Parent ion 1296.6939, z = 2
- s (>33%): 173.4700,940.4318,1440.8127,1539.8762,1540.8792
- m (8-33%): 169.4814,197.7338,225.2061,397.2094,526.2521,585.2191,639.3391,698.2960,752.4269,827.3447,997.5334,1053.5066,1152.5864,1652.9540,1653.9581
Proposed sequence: N(+0.98)ADPGELELIVPSPAFILAAESLPK (confidence 0.85) / other (confidence 0.15)
Modified residues: deamidation on N1
Monoisotopic mass: 2591.3734 Da
Error: -0.1 ppm
Intensity explained: 77%
Measured neutral mass: 2591.373 Da
Assignments:
m/z 397.21: int. PGEL
m/z 526.25: int. PGELE
m/z 585.22: b6
m/z 639.34: int. PGELEL
m/z 698.30: b7
m/z 827.34: b8
m/z 940.43: b9
m/z 1053.51: b10
m/z 1152.59: b11
m/z 1440.81: y14
m/z 1539.88: y15
m/z 1540.88: y15+i
m/z 1652.95: y16
m/z 1653.96: y16+i

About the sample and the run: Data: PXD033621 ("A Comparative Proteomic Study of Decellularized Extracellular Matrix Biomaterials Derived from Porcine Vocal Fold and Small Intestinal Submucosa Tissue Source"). The sample is from Sus scrofa. Sample conditions: material: vocal fold; treatment: decellularized. Proteins were subjected to digestion with trypsin. The peptides were measured on Orbitrap Fusion.